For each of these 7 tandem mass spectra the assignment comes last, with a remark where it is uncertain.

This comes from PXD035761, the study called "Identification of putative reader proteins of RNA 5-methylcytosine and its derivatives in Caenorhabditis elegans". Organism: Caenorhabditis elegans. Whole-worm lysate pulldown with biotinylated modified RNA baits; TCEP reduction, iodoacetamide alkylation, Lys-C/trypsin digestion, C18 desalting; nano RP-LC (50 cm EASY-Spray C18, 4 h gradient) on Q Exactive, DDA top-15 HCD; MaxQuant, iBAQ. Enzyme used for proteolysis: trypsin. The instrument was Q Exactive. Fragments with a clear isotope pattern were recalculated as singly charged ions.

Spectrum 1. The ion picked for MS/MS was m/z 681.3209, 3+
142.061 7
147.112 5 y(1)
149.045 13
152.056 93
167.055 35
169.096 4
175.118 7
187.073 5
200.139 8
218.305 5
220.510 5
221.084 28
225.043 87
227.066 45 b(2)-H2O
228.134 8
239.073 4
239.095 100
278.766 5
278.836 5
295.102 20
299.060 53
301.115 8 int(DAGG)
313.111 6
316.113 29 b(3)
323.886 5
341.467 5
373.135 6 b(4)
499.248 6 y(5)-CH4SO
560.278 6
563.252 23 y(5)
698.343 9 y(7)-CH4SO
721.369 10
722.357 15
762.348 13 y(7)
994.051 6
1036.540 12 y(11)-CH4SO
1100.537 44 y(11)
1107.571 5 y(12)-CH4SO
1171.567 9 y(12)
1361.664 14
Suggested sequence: (ac)-SDAGGDVQVAPAAVAQGPM(ox)DK [fairly high, 90%]
Bond coverage: 7 of 20; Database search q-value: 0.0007; Protein's organism: Caenorhabditis elegans; Precursor neutral mass: 2040.941 Da

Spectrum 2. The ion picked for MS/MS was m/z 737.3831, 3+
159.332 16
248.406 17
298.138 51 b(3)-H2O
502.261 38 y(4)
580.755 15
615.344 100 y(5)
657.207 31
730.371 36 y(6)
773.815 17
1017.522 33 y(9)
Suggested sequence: ESVIFLNNLYSSLDLPETR [low, 60%]; alternatively something else [low, 40%]
Precursor neutral mass: 2209.127 Da

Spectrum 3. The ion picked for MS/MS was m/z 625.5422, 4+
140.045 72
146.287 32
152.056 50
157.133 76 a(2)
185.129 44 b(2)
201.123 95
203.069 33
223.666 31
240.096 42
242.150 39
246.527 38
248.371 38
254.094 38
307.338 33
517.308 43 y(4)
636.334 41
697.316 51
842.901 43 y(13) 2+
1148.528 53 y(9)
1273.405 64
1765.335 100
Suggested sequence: IADLGNAC(cam)WVNHHYTDDIQTR [low, 60%]; alternatively something else [low, 40%]
Precursor neutral mass: 2498.140 Da

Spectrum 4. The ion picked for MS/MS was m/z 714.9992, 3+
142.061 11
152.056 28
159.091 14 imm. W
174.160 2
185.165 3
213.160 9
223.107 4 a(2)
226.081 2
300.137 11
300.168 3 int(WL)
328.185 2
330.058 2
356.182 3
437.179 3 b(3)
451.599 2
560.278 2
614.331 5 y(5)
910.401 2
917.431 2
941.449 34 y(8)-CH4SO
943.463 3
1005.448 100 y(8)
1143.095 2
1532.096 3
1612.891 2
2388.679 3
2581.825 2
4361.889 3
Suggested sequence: SYWLSTSEAIPM(ox)M(ox)PVNER [low, 60%]; alternatively something else [low, 40%]
Precursor neutral mass: 2141.976 Da

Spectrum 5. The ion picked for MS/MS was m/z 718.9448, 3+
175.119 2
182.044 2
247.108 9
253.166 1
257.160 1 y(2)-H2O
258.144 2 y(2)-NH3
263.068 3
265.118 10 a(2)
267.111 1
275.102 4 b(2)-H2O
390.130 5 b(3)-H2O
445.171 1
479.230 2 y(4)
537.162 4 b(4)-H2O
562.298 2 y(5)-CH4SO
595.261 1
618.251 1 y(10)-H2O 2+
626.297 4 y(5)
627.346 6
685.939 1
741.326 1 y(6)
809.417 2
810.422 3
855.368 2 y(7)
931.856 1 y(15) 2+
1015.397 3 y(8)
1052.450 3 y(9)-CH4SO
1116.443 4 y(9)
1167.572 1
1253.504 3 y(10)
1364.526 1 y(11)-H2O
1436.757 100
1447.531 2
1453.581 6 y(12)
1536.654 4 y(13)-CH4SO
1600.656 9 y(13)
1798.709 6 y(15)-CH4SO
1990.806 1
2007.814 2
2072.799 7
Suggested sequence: EYDM(ox)FAEHTC(cam)NDFGM(ox)QK [high, 99%]
Bond coverage: 10 of 16; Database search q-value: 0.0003; Protein's organism: Caenorhabditis elegans; Precursor neutral mass: 2153.813 Da

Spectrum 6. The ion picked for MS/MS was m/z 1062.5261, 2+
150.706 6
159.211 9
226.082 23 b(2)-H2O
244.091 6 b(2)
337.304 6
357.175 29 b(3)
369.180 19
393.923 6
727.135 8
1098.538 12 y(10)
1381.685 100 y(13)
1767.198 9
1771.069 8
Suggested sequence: (ac)-SNLPTSTPVSPSNLAEENPK [low, 60%]; alternatively something else [low, 40%]
Precursor neutral mass: 2123.038 Da

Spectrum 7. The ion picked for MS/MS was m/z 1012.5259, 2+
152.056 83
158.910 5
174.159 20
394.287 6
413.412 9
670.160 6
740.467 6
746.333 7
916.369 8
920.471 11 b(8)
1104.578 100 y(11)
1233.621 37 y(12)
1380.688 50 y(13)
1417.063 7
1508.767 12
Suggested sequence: ITDSVKFEPGNLAYVTGGR [low, 60%]; alternatively something else [low, 40%]
Precursor neutral mass: 2023.037 Da